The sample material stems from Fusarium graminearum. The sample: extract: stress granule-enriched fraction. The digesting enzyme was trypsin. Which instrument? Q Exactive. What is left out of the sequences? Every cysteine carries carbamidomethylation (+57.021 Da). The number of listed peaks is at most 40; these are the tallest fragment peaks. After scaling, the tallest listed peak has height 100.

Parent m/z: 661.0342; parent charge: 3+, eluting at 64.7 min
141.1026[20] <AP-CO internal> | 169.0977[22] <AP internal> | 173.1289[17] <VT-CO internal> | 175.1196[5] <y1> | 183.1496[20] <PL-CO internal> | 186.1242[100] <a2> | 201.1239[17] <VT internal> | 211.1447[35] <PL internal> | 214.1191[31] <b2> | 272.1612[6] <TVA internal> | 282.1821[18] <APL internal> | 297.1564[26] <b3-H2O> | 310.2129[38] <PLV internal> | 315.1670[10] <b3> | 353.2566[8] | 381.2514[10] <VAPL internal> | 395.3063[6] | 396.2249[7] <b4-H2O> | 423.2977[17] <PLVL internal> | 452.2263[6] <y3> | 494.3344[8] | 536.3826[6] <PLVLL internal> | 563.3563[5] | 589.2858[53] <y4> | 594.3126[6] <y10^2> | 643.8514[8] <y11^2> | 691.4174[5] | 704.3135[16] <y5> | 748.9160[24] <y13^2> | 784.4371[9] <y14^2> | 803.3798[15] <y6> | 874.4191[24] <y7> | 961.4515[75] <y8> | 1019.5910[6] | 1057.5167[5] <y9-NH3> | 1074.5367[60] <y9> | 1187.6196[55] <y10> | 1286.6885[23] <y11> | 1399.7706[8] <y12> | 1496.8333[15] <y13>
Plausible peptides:
* NVTVAPLVLLSAVDHYNR | 0.99
Modified residues: none | Precursor neutral mass: 1980.081 Da | Order taken from the database: N1-V2, Y16-N17